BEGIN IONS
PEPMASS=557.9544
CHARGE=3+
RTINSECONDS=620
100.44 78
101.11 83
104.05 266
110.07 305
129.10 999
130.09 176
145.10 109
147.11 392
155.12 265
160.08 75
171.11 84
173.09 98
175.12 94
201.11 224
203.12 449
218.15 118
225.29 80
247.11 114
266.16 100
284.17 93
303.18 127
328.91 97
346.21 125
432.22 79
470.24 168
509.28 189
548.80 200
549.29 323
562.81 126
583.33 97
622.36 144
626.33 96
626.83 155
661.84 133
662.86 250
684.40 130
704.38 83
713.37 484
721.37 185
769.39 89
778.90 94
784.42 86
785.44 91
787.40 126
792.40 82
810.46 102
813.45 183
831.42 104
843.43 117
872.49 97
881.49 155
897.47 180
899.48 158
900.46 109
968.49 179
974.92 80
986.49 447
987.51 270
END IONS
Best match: VM(ox)TAEDKAQVIGEHK (very high)
Modified residues: oxidation on M2
Calculated mass: 1670.8298 Da
Bond coverage: 9 of 14
Protein match: Small ribosomal subunit protein uS15 (rpsO, A0A4P6HI97)
Position in protein: 2-16
Observed mass: 1670.841 Da
Order taken from the database: V1-M2, A4-E5, D6-K7, Q9-V10, G12-E13
Peak annotations: 147.11 (y1) | 284.17 (y2) | 470.24 (y4) | 583.33 (y5) | 810.46 (y7) | 881.49 (y8) | 562.81 (y10^2+) | 662.86 (y12^2+) | 713.37 (y13^2+) | 247.11 (b2) | 129.10 (y1-18) | 130.09 (y1-17) | 266.16 (y2-18) | 704.38 (y13-18^2+) | 101.11 (immonium K) | 104.05 (immonium M) | 110.07 (immonium H)
Further peaks fit a co-eluting peptide: KSNYLYGAAK, 2+, precursor 557.80. Ions: 218.15 (y2) | 346.21 (y4) | 509.28 (y5) | 622.36 (y6) | 769.39 (b6) | 899.48 (y8) | 968.49 (b9)

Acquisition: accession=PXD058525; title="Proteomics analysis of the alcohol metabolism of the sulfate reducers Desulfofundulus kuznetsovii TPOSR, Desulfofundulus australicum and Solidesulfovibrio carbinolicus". Conditions of this sample: material: cells; genotype: wild type; treatment: electron donor: ethanol; dose: 20 mM; medium: sulfate basal medium with cobalt and vitamin B12; time: mid-exponential phase. The sample was digested using trypsin. Instrument used: Orbitrap Exploris 480. Fragmentation used: HCD.